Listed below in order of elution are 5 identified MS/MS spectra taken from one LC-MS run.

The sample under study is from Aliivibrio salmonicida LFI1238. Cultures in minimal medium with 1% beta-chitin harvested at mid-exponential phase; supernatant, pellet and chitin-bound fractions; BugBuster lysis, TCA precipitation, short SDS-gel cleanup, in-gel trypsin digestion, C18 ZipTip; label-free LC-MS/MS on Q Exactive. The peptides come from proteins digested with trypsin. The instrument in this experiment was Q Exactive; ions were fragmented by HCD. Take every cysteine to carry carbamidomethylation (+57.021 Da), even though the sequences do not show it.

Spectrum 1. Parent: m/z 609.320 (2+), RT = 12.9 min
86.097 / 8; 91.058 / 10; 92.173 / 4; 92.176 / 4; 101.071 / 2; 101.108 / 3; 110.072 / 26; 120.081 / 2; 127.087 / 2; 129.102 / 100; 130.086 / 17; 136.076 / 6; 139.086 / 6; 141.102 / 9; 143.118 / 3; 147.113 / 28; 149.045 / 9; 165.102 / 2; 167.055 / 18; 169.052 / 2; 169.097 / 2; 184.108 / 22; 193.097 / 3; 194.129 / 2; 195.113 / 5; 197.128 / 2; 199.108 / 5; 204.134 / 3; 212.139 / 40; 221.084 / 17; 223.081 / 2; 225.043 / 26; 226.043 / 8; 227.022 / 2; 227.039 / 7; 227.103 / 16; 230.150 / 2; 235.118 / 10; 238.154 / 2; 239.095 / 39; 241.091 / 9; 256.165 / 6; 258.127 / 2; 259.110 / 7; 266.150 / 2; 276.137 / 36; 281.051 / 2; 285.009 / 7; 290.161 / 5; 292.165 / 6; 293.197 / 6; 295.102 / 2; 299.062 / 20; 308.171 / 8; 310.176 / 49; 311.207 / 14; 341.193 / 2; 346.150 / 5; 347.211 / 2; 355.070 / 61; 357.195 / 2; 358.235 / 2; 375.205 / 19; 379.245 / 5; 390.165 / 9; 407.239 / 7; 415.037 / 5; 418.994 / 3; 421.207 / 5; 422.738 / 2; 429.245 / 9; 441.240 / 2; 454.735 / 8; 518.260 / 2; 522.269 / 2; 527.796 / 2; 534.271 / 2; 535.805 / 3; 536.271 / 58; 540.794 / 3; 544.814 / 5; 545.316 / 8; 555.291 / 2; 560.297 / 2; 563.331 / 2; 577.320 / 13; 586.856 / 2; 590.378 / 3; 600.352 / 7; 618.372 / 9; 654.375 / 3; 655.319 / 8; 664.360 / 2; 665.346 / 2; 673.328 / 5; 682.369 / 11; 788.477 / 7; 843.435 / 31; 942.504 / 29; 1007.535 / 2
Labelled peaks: {"86.10": "immonium L/I", "101.11": "immonium K", "110.07": "immonium H", "129.10": "y(1)-H2O", "130.09": "y(1)-NH3", "136.08": "immonium Y", "147.11": "y(1)", "212.14": "b(2)-CH4SO", "258.13": "b(2)-H2O", "259.11": "b(2)-NH3", "276.14": "b(2)", "292.17": "y(2)-H2O", "308.17": "GIH internal", "310.18": "y(2)", "311.21": "b(3)-CH4SO", "347.21": "a(3)", "357.20": "b(3)-H2O", "375.21": "b(3)", "390.17": "PEY internal", "407.24": "VGIH internal", "421.21": "y(3)-H2O", "454.74": "b(8)(2+)", "518.26": "y(4)-H2O", "535.81": "y(9)(2+)", "536.27": "y(4)", "545.32": "b(5)", "577.32": "parent-CH4SO(2+)", "618.37": "b(6)-CH4SO", "654.38": "a(6)", "655.32": "y(5)-H2O", "664.36": "b(6)-H2O", "665.35": "b(6)-NH3", "673.33": "y(5)", "682.37": "b(6)", "843.44": "y(7)", "942.50": "y(8)", "1007.54": "b(9)-CH4SO"}
Interpretation: M(ox)KVGIHPEYK, almost certain, 99%
Mods: oxidation on M1
Share of listed intensity explained: 57%
Organism: Aliivibrio salmonicida
Order not fixed by the main ion series: G4-I5, P7-E8

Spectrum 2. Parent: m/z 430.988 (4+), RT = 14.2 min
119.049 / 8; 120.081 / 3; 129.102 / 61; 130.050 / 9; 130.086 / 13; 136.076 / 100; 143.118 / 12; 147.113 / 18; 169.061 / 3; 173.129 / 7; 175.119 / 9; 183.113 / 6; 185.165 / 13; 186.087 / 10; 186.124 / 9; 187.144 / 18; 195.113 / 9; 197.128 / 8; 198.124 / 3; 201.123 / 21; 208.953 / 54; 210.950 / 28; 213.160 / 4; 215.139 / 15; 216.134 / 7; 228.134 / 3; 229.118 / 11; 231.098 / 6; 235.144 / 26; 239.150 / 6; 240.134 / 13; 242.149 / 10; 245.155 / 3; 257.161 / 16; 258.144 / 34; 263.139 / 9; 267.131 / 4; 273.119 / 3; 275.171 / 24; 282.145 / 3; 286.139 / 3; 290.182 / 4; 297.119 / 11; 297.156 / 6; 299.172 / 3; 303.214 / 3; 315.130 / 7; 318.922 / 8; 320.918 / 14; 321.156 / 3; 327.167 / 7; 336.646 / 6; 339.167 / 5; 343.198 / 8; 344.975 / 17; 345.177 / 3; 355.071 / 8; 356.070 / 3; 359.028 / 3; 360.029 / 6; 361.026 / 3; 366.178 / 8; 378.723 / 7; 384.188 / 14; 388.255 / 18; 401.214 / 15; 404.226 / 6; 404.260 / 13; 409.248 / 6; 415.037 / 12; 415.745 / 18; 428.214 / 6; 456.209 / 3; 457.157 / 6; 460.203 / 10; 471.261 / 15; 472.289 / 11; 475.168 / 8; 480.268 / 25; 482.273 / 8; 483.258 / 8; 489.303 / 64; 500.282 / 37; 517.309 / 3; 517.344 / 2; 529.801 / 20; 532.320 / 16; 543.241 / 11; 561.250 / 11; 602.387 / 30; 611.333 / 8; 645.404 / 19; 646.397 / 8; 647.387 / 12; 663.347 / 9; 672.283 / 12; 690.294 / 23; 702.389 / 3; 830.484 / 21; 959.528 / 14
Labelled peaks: {"129.10": "y(1)-H2O", "130.09": "y(1)-NH3", "136.08": "immonium Y", "147.11": "y(1)", "186.12": "b(2)", "273.12": "GSQ internal", "286.14": "VEG internal", "297.12": "EGQ-H2O internal", "299.17": "GQL internal", "303.21": "y(2)", "315.13": "EGQ internal", "343.20": "LQT internal", "378.72": "y(6)-NH3(2+)", "384.19": "b(4)-NH3", "401.21": "b(4)", "404.26": "y(3)", "415.75": "y(7)(2+)", "428.21": "EGQL internal", "471.26": "y(8)-H2O(2+)", "472.29": "a(5)", "480.27": "y(8)(2+)", "482.27": "b(5)-H2O", "483.26": "b(5)-NH3", "500.28": "b(5)", "529.80": "y(9)(2+)", "532.32": "y(4)", "611.33": "y(10)(2+)", "645.40": "y(5)", "663.35": "b(6)", "830.48": "y(7)", "959.53": "y(8)"}
Interpretation: KGSQVYVEGQLQTRK, almost certain, 99%
Mods: none
Share of listed intensity explained: 41%
Organism: Aliivibrio salmonicida
Order not fixed by the main ion series: K1-G2, S3-Q4, G9-Q10

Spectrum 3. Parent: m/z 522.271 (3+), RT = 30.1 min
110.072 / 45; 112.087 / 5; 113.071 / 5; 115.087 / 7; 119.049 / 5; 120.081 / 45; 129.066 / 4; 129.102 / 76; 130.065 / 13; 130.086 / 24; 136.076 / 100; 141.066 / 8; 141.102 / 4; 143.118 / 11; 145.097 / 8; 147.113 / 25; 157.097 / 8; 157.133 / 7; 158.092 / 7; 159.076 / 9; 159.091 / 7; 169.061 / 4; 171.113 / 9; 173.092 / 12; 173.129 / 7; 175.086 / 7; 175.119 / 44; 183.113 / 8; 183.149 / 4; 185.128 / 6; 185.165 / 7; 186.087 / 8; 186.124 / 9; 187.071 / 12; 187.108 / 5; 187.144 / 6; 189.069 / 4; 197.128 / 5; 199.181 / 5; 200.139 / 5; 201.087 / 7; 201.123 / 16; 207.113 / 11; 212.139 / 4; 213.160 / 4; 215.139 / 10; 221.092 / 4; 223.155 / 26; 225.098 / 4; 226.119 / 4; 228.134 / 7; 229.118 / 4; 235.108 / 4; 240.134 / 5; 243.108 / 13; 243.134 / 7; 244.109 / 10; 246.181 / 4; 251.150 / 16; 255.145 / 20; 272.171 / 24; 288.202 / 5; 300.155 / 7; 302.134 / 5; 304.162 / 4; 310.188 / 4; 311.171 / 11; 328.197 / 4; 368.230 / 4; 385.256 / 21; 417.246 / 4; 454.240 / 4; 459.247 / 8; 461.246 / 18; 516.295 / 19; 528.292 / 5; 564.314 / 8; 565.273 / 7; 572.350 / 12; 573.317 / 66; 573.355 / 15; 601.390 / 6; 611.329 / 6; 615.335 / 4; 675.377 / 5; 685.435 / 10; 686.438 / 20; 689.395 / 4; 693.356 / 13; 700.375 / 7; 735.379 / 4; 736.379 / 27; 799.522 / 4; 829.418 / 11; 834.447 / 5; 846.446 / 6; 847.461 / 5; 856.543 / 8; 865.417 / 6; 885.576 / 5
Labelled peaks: {"112.09": "immonium R-NH3", "113.07": "b(3)-H2O(2+)", "136.08": "immonium Y", "158.09": "y(1)-NH3", "159.09": "immonium W", "175.12": "y(1)", "186.12": "b(2)", "226.12": "b(3)-NH3", "255.15": "y(2)-NH3", "272.17": "y(2)", "302.13": "TAE internal", "368.23": "y(3)-NH3", "385.26": "y(3)", "516.30": "y(4)", "528.29": "b(5)", "573.32": "y(5)", "611.33": "b(6)-H2O", "700.38": "b(7)", "736.38": "y(6)", "829.42": "b(8)", "865.42": "y(7)"}
Interpretation: GKGWVTAEYGMLPR, almost certain, 99%
Mods: none
Share of listed intensity explained: 34%
Organism: Aliivibrio salmonicida
Order not fixed by the main ion series: G1-K2, G3-V5, T6-A7
Probably co-isolated: HIADQLGVKLELVK, 3+, precursor 521.65. Ions: y(1) 147.11, y(2) 246.18, b(2) 251.15, b(5) 565.27, y(5) 601.39, b(7) 735.38, b(8) 834.45, y(8) 885.58

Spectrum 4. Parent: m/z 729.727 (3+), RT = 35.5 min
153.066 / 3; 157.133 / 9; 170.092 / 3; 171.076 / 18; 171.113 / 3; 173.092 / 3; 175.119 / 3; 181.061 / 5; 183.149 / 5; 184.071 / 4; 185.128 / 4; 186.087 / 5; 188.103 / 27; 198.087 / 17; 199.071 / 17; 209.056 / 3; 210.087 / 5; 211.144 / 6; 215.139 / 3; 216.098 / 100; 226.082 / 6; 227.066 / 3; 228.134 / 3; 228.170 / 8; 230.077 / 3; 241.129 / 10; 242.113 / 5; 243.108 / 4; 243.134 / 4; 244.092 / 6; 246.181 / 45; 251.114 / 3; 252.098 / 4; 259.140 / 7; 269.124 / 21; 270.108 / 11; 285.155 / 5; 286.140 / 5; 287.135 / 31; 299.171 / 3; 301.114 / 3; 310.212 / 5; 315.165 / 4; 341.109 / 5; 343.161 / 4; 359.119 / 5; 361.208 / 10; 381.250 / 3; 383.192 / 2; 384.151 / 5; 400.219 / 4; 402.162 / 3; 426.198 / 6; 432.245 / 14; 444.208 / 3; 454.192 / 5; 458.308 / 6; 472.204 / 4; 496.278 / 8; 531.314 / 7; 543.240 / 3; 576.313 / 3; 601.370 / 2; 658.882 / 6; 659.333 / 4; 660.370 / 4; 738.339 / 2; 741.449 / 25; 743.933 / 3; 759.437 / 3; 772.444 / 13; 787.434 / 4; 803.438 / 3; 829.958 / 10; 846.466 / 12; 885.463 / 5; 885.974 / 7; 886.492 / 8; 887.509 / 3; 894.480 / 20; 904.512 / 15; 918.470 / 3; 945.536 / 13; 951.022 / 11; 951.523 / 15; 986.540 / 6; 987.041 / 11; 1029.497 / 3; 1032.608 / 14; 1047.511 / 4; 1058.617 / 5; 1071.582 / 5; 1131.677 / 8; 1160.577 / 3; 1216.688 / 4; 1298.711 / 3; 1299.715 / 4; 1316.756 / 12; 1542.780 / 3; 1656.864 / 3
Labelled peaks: {"157.13": "AI-CO internal", "171.11": "GI internal", "173.09": "TA internal", "183.15": "PL-CO internal", "185.13": "AI internal", "186.09": "GQ internal", "188.10": "a(2)", "198.09": "b(2)-H2O", "199.07": "b(2)-NH3", "211.14": "PL internal", "215.14": "IE-CO internal", "216.10": "b(2)", "228.13": "QV internal", "228.17": "y(2)-H2O", "230.08": "DGG internal", "243.13": "IE internal", "246.18": "y(2)", "259.14": "a(3)", "269.12": "b(3)-H2O", "270.11": "b(3)-NH3", "285.16": "GQV internal", "286.14": "VAD internal", "287.14": "b(3)", "299.17": "IGQ internal", "310.21": "PLV internal", "343.16": "DGGI internal", "359.12": "EDGG internal", "361.21": "y(3)", "381.25": "PLVA internal", "383.19": "b(4)-NH3", "400.22": "b(4)", "432.25": "y(4)", "496.28": "PLVAD internal", "531.31": "y(5)", "658.88": "y(12)(2+)", "741.45": "y(7)", "743.93": "y(14)(2+)", "772.44": "y(15)(2+)", "829.96": "y(16)(2+)", "885.97": "y(17)-NH3(2+)", "894.48": "y(17)(2+)", "904.51": "y(8)", "951.02": "y(18)(2+)", "951.52": "y(18)(2+) iso1", "986.54": "y(19)(2+)", "987.04": "y(19)(2+) iso1", "1032.61": "y(9)", "1131.68": "y(10)", "1316.76": "y(12)", "1656.86": "b(16)"}
Interpretation: NTAIEDGGIGQVKYPLVADVK, almost certain, 99%
Mods: none
Share of listed intensity explained: 72%
Organism: Aliivibrio salmonicida
Order not fixed by the main ion series: N1-T2, G8-I9, G10-Q11, P15-L16, V20-K21
Probably co-isolated: NEGTIVSVSDGIIR, 2+, precursor 730.39. Ions: y(1) 175.12, b(2) 244.09, b(3) 301.11, b(4) 402.16, y(4) 458.31, y(6) 660.37, y(7) 759.44, y(8) 846.47, y(9) 945.54, y(10) 1058.62, y(12) 1216.69

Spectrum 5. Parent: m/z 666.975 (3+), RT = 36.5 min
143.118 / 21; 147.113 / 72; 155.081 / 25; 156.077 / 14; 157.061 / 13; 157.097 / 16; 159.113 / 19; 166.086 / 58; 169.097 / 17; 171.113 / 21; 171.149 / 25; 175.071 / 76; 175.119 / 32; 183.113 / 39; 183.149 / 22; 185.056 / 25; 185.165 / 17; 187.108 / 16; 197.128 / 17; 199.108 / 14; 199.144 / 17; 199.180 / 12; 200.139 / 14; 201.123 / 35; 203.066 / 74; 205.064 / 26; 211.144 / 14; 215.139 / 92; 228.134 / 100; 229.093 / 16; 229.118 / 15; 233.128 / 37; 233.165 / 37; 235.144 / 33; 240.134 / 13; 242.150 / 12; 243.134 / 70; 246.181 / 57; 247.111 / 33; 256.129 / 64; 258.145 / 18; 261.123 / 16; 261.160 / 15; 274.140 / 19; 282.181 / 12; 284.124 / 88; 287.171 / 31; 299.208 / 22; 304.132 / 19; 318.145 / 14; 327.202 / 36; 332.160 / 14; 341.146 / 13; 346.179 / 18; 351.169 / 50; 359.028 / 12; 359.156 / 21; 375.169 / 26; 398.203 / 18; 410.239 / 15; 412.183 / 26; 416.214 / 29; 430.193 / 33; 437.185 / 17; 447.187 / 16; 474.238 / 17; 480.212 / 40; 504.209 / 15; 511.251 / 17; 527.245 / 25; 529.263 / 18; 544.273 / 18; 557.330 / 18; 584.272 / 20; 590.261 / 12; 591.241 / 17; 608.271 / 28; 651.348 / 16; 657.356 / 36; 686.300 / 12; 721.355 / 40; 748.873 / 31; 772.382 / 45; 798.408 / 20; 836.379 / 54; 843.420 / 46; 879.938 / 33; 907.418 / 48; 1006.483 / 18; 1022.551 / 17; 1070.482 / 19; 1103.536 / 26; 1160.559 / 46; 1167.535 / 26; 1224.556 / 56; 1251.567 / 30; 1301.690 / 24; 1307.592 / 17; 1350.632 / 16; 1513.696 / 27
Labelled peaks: {"147.11": "y(1)", "175.07": "a(2)", "185.06": "b(2)-H2O", "203.07": "b(2)", "228.13": "VGA internal", "274.14": "a(3)", "284.12": "b(3)-H2O", "287.17": "y(3)-CH4SO", "304.13": "VM(ox)G internal", "318.15": "GPY internal", "327.20": "VGAV internal", "332.16": "PYA internal", "341.15": "b(4)-H2O", "346.18": "VVM(ox) internal", "351.17": "y(3)", "359.16": "b(4)", "412.18": "b(5)-H2O", "416.21": "y(4)-CH4SO", "430.19": "b(5)", "447.19": "PYAD internal", "480.21": "y(4)", "511.25": "b(6)-H2O", "529.26": "b(6)", "544.27": "y(5)-CH4SO", "584.27": "y(10)(2+)", "590.26": "y(5)-H2O", "591.24": "y(5)-NH3", "608.27": "y(5)", "657.36": "y(6)-CH4SO", "686.30": "y(12)(2+)", "721.36": "y(6)", "772.38": "y(7)-CH4SO", "836.38": "y(7)", "843.42": "y(8)-CH4SO", "907.42": "y(8)", "1006.48": "y(9)-CH4SO", "1070.48": "y(9)", "1103.54": "y(10)-CH4SO", "1160.56": "y(11)-CH4SO", "1167.54": "y(10)", "1224.56": "y(11)", "1307.59": "y(12)-CH4SO"}
Interpretation: DSVGAVVM(ox)GPYADLQEGM(ox)K, almost certain, 99%
Mods: oxidation on M8 and oxidation on M18
Share of listed intensity explained: 50%
Organism: Aliivibrio salmonicida
Order not fixed by the main ion series: D1-S2, V3-G4, G17-M18